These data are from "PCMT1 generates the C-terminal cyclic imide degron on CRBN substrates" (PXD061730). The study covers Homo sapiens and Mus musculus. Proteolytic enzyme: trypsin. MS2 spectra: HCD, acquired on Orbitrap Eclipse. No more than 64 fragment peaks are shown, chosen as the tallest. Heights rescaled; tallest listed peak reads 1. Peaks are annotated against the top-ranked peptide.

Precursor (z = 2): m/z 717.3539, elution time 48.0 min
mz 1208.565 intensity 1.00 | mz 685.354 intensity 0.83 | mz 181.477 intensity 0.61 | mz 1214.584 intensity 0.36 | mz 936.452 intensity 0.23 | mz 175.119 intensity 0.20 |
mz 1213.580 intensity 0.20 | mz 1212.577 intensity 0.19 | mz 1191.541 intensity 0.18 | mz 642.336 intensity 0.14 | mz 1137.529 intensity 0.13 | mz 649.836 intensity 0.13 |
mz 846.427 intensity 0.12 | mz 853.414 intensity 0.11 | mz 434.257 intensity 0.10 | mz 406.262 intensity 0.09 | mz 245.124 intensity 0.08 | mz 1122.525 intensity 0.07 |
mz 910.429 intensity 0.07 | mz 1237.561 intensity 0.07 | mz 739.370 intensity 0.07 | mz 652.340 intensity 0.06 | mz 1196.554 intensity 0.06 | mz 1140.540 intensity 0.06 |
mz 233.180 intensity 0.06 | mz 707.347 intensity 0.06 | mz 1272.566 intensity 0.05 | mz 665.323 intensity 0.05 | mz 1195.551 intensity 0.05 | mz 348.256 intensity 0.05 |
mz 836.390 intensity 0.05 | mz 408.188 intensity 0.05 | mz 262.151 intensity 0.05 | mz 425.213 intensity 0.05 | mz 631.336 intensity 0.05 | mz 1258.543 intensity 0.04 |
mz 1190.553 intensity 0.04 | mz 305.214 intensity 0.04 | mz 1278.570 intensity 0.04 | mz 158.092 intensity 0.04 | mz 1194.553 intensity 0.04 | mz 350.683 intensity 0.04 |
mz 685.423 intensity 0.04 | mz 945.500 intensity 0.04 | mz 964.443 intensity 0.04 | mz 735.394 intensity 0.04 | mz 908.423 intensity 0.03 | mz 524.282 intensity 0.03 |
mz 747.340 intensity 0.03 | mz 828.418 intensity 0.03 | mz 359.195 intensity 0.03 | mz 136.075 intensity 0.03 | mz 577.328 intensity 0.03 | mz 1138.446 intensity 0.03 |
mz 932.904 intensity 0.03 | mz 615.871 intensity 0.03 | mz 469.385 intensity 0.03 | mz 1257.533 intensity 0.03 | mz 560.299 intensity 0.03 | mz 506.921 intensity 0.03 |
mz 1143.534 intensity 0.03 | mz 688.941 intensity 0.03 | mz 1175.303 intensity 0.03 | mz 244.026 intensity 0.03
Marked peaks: 175.119 is y1+ +R, 262.151 is y2+ +S, 425.213 is y3+ +Y, 524.282 is y4+ +V, 652.340 is y5+ +Q, 739.370 is y6+ +S, 853.414 is y7+ +N, 434.257 is b1+ +[TMTpro]-E, 910.429 is b5+, 158.092 is y1-NH3+, 245.124 is y2-NH3+, 408.188 is y3-NH3+, 836.390 is y7-NH3+, 936.452 is y8-CH4SO+, 631.336 is b3-CH4SO+, 846.427 is b5-CH4SO+, 945.500 is b6-CH4SO+, 406.262 is a1+, 685.354 is prec-CH4SO++, 136.075 is immonium Y, 305.214 is whole tag
Possible identities:
* [TMTpro]-EM[Oxidation]NSQVYSR (confidence 0.99)
PTMs: a TMTpro tag on the N-terminus and oxidation on M2
Chemical formula: C53[13C]7H97N15[15N]2O21S
Monoisotopic mass: 1432.6941 Da
Error: -0.6 ppm
Cleavages seen: 8 of 8
Protein match: Probable phospholipid-transporting ATPase IIA (Atp9a, O70228)
Observed mass: 1432.693 Da
Stretches of unproven order: none